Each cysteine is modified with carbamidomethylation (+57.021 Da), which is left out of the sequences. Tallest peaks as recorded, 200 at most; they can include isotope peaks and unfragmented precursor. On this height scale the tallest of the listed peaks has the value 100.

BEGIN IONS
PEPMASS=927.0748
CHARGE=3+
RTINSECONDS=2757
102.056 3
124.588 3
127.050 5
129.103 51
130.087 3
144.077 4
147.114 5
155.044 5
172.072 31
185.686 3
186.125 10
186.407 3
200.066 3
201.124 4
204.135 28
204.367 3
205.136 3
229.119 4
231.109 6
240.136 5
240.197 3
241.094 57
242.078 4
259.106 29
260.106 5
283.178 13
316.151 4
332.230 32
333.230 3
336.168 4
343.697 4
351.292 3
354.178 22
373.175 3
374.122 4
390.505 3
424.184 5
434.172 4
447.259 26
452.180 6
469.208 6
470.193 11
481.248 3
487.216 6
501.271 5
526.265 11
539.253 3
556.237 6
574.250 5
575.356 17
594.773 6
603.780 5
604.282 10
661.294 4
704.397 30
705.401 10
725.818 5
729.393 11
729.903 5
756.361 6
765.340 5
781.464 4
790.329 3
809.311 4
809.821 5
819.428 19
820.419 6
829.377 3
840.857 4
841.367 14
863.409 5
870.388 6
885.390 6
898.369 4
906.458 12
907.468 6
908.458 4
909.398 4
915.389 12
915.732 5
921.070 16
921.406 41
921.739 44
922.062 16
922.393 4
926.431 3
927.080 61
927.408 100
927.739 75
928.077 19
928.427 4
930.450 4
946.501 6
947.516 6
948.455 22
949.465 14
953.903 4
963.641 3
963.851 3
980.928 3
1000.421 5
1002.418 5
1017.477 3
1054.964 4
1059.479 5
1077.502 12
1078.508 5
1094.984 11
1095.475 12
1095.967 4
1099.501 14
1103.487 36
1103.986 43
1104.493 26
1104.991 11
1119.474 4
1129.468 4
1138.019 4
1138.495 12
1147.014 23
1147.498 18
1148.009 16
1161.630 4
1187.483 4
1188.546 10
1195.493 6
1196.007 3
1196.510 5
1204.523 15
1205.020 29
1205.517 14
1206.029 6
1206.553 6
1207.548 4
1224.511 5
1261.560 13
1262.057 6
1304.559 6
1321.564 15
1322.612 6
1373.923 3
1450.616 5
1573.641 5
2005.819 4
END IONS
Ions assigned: [(147.114, "y1 +K"), (204.135, "y2 +G"), (332.230, "y3 +K"), (447.259, "y4 +D"), (575.356, "y5 +K"), (704.397, "y6 +E"), (819.428, "y7 +D"), (948.455, "y8 +E"), (1077.502, "y9 +E"), (539.253, "y9(2+)"), (1206.553, "y10 +E"), (603.780, "y10(2+)"), (1321.564, "y11 +D"), (661.294, "y11(2+)"), (1450.616, "y12 +E"), (725.818, "y12(2+)"), (790.329, "y13(2+) +E"), (840.857, "y14(2+) +T"), (898.369, "y15(2+) +D"), (1054.964, "y18(2+) +GKQ"), (1103.487, "y19(2+) +P"), (1147.014, "y20(2+) +S"), (1204.523, "y21(2+) +D"), (1304.559, "y23(2+) +SL"), (172.072, "b2 +NG"), (259.106, "b3 +S"), (487.216, "b5 +LD"), (574.250, "b6 +S"), (1099.501, "b11"), (1573.641, "b15"), (1224.511, "b22(2+)"), (129.103, "y1-18"), (130.087, "y1-17"), (186.125, "y2-18"), (343.697, "y6-18(2+)"), (930.450, "y8-18"), (1059.479, "y9-18"), (1188.546, "y10-18"), (594.773, "y10-18(2+)"), (953.903, "y16-17(2+)"), (1094.984, "y19-17(2+)"), (1138.019, "y20-18(2+)"), (1138.495, "y20-17(2+)"), (1195.493, "y21-18(2+)"), (155.044, "b2-17"), (241.094, "b3-18"), (242.078, "b3-17"), (354.178, "b4-18"), (469.208, "b5-18"), (470.193, "b5-17"), (556.237, "b6-18"), (144.077, "a2"), (231.109, "a3"), (921.070, "p-18(3+)"), (921.406, "p-17(3+)"), (927.080, "p(3+)"), (201.124, "internal SL"), (229.119, "internal LD"), (283.178, "internal PGK"), (316.151, "internal SLD"), (373.175, "internal DEK"), (374.122, "internal EED"), (501.271, "internal EKDK"), (526.265, "internal PGKQD"), (102.056, "immonium E"), (205.136, "y2+i"), (260.106, "b3+i"), (333.230, "y3+i"), (705.401, "y6+i"), (921.739, "p-17(3+)+i"), (927.408, "p(3+)+i"), (927.739, "p(3+)+2i"), (928.077, "p(3+)+3i"), (949.465, "y8+i"), (1078.508, "y9+i"), (1103.986, "y19(2+)+i"), (1104.493, "y19(2+)+2i"), (1104.991, "y19(2+)+3i"), (1205.020, "y21(2+)+i"), (1205.517, "y21(2+)+2i"), (1206.029, "y21(2+)+3i"), (1207.548, "y10+i")]
Candidate sequences:
- NGSLDSPGKQDTEEDEEEDEKDKGK: 99%
Modifications: none | Monoisotopic mass: 2778.1951 Da | Precursor mass error: +2.7 ppm | Matched intensity: 78% | Source protein: Nuclear migration protein nudC (NUDC, Q9Y266) | Position in protein: 134-158

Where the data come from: Sample from Homo sapiens. Sample conditions: material: cell line; strain: PEO1. Enzyme used for proteolysis: trypsin. The spectra were recorded with HCD fragmentation.